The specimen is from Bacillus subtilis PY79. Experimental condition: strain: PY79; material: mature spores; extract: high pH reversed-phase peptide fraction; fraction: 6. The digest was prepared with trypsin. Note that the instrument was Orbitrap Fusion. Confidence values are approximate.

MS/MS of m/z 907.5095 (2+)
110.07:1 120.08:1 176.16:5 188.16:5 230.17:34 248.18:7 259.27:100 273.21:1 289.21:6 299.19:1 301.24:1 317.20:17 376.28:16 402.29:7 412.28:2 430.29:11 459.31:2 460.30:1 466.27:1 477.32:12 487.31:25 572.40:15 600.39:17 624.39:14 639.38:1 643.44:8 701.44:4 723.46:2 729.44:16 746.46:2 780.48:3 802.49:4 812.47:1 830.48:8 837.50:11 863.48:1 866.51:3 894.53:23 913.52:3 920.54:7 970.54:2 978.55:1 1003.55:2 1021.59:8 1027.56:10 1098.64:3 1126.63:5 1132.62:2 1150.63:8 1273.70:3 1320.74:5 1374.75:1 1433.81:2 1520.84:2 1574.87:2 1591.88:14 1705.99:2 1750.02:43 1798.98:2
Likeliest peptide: (+229.16)-SLGIETM(+15.99)GGVFTK(+229.16) (confidence 0.99)
Molecular formula: C75[13C]8H138N16[15N]2O24S | Theoretical neutral mass: 1813.0061 Da | Error: -0.9 ppm | Bonds covered: 12 of 12 | Source protein: Chaperone protein DnaK (dnaK, P17820) | Observed mass: 1813.004 Da | Specificity: one end was not made by the enzyme | Order taken from the database: none
Annotated peaks: 120.08 is Imm-F, 230.17 is tag ion, 289.21 is a1+, 317.20 is b1+, 376.28 is y1+, 402.29 is a2+, 412.28 is b2-H2O+, 430.29 is b2+, 459.31 is a3+, 460.30 is y2-NH3+, 477.32 is y2+, 487.31 is b3+, 572.40 is a4+, 600.39 is b4+, 624.39 is y3+, 701.44 is a5+, 723.46 is y4+, 729.44 is b5+, 780.48 is y5+, 802.49 is a6+, 812.47 is b6-H2O+, 830.48 is b6+, 837.50 is y6+, 913.52 is b7-CH4SO+, 920.54 is y7-CH4SO+, 970.54 is b8-CH4SO+, 1021.59 is y8-CH4SO+, 1027.56 is b9-CH4SO+, 1126.63 is b10-CH4SO+, 1150.63 is y9-CH4SO+, 1273.70 is b11-CH4SO+, 1320.74 is y11-CH4SO+, 1374.75 is b12-CH4SO+